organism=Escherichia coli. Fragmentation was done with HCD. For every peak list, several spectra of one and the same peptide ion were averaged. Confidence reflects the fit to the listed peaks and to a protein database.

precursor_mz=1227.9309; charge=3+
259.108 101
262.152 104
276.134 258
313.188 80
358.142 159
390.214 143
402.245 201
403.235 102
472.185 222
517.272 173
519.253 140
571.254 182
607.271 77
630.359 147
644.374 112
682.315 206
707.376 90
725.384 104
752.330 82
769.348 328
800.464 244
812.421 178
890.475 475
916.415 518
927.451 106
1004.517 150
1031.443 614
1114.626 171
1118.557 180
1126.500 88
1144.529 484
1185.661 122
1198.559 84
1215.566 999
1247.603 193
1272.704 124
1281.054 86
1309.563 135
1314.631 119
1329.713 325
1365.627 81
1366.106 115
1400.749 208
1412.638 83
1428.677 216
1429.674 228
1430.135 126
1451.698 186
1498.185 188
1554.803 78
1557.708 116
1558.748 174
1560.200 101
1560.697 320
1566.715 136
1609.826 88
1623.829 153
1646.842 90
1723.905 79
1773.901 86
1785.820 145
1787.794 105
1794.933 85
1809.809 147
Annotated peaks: y3 +QVR 402.245, y4 +D 517.272, y5 +L 630.359, y7 +PY 890.475, y8 +N 1004.517, y9 +N 1118.557, y10 +E 1247.603, y12 +GF 1451.698, y13 +D 1566.715, y15 +NE 1809.809, b6 725.384, b15 1773.901, b6-H2O 707.376
Top hit: YLSFLTLKPTM(+15.99)YIAN(+0.98)VNEDGFENNPYLDQVR - 85%
PTMs: oxidation on M11 and deamidation on N15 | Calculated monoisotopic mass: 3680.7709 Da | Intensity explained: 19% | From protein: Ribosome-binding ATPase YchF (ychF, P0ABU2) | Location: 193-223